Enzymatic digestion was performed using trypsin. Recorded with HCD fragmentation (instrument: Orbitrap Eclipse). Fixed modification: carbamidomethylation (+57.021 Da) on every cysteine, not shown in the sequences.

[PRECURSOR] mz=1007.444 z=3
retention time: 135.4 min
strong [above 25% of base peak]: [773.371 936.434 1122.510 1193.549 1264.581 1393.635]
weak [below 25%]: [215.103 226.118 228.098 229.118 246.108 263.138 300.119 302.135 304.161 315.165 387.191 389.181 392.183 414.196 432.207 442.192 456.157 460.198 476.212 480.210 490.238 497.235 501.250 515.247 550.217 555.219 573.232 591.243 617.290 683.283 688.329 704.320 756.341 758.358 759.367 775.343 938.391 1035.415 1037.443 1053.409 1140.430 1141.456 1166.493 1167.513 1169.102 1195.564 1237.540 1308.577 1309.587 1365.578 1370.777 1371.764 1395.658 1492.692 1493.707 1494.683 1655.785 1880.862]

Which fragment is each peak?
y2: 304.161
y3: 490.238
y5: 773.371
y5^2: 387.191
y6: 936.434
y7: 1122.510
y8: 1193.549
y9: 1264.581
y10: 1393.635
y11: 1492.692
y12: 1655.785
y14: 1880.862
b2: 215.103
b3: 302.135
b5: 460.198
b6: 591.243
b10: 1053.409
b11: 1140.430
b13: 1365.578
y5-NH3: 756.341
b5-H2O: 442.192
b6-H2O: 573.232
b10-H2O: 1035.415
a5: 432.207
int PQ: 226.118
int SGT-H2O: 228.098
int VE: 229.118
int SGT: 246.108
int YV: 263.138
int PDS: 300.119
int PQY: 389.181
int YVE: 392.183
int YSPQ: 476.212
int PDSYS: 550.217
int PQYVE: 617.290
int PQYVEA: 688.329
y11 13C: 1493.707

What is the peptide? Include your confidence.
DVSGTMPDSYSPQYVEAAWYPWWER
ID confidence: very high
Could also be: n/a

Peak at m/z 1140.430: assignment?
Ion: b11. m/z: 1140.430. Corresponds to the first 11 residues (DVSGTMPDSYS), charge 1+.